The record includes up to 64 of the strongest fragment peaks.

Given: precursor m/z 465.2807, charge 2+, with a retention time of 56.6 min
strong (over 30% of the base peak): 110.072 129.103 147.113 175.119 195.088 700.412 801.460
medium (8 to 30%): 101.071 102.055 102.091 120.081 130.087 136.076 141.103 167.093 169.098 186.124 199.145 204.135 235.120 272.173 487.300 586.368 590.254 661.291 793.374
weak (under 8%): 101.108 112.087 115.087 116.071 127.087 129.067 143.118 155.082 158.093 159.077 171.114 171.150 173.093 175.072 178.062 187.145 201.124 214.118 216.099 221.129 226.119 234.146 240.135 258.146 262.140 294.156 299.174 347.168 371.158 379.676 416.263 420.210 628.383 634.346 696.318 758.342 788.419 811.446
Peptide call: KTNVAQIR - confident, 99%
Modifications: none | Formula: C39H72N14O12 | Calculated mass: 928.5454 Da | Error: +1.5 ppm | Matched intensity: 24% | Bonds covered: 6 of 7 | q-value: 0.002 | Residues whose order the peaks leave open: Q6-I7
Explained peaks:
Imm-Q	101.071
a1	101.108
Imm-R-NH3	112.087
y1-NH3	158.093
y1	175.119
VAQ internal	299.174
y3	416.263
y4	487.300
y5	586.368
y6	700.412
y7	801.460

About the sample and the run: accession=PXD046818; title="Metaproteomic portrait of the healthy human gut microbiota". The sample: organism: human gut metagenome; material: feces; clinical group: healthy. The digestion used trypsin. Data were collected with HCD fragmentation on orbitrap.